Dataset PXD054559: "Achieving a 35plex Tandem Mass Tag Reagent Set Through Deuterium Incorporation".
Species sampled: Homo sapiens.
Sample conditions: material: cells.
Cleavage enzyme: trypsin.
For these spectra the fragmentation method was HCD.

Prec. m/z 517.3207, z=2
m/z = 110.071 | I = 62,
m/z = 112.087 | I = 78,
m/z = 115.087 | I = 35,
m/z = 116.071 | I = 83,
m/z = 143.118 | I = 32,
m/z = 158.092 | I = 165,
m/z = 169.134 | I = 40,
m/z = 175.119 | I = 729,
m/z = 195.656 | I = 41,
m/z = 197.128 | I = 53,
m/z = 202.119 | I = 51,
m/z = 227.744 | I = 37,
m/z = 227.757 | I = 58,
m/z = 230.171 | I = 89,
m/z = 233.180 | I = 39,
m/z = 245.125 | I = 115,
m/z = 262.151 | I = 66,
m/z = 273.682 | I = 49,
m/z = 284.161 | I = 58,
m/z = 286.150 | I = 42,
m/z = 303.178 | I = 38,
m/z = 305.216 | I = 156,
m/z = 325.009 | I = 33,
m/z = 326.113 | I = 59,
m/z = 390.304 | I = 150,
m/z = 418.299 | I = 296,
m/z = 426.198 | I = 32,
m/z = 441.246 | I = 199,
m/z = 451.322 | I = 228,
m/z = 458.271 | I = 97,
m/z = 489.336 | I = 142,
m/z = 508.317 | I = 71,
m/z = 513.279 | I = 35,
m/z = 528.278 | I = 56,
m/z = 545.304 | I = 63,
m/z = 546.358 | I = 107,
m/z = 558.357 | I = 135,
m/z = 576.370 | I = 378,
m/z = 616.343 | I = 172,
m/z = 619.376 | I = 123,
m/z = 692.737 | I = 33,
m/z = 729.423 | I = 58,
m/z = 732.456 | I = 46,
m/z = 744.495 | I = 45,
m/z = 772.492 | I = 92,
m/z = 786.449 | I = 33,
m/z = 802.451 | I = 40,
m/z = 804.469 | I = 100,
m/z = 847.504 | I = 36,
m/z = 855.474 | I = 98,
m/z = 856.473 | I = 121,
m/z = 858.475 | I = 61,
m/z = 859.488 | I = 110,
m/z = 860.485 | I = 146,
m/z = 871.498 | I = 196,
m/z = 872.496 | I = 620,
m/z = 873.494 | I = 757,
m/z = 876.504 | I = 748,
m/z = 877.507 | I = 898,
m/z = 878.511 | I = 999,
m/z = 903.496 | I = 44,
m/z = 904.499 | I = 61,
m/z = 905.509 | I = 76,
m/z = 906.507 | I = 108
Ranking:
1. [TMTpro]-IASPVSR (98%)
Chemical formula: C39[13C]7H81N11[15N]2O13; Precursor mass error: +1.6 ppm; Backbone bonds with an ion: 5 of 6; From protein: DNA polymerase alpha catalytic subunit (POLA1, P09884); Protein positions: 207-213; Species: Homo sapiens
Marked peaks:
mz,ion
175.119,y1
262.151,y2
458.271,y4
545.304,y5
616.343,y6
418.299,b1
489.336,b2
576.370,b3
772.492,b5
158.092,y1-NH3
245.125,y2-NH3
441.246,y4-NH3
528.278,y5-NH3
558.357,b3-H2O
390.304,a1
744.495,a5
508.317,precursor-H2O++
284.161,SPV internal
112.087,imm R-NH3
305.216,whole tag